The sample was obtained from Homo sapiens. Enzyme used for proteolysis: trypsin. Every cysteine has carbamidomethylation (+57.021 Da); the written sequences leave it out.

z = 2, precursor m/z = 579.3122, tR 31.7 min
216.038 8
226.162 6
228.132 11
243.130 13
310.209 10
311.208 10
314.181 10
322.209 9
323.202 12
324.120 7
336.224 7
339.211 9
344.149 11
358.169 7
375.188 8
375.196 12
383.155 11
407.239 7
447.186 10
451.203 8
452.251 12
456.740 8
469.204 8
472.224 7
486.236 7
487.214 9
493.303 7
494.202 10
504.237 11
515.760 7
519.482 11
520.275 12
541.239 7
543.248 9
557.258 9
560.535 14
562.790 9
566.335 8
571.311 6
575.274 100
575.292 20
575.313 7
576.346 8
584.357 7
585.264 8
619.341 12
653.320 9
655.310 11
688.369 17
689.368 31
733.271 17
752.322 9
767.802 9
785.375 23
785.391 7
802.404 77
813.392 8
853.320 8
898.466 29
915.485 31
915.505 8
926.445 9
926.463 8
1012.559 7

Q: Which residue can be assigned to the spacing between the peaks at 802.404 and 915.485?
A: The gap comes to 113.081. The residue that fits is leucine or isoleucine (L/I), residue mass 113.084.

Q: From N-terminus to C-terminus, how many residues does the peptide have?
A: 10 amino acid residues.

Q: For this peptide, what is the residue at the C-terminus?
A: The residue is lysine (K).

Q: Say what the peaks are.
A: 375.196 (y3 +NNK), 504.237 (y4 +E), 575.274 (y5 +A), 802.404 (y7 +NL), 915.485 (y8 +L), 243.130 (b2 +EL), 358.169 (y3-NH3), 487.214 (y4-NH3), 557.258 (y5-H2O), 785.375 (y7-NH3), 898.466 (y8-NH3), 452.251 (b4-H2O), 228.132 (int LN)

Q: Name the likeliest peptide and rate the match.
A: ELLNLAENNK, probability 99%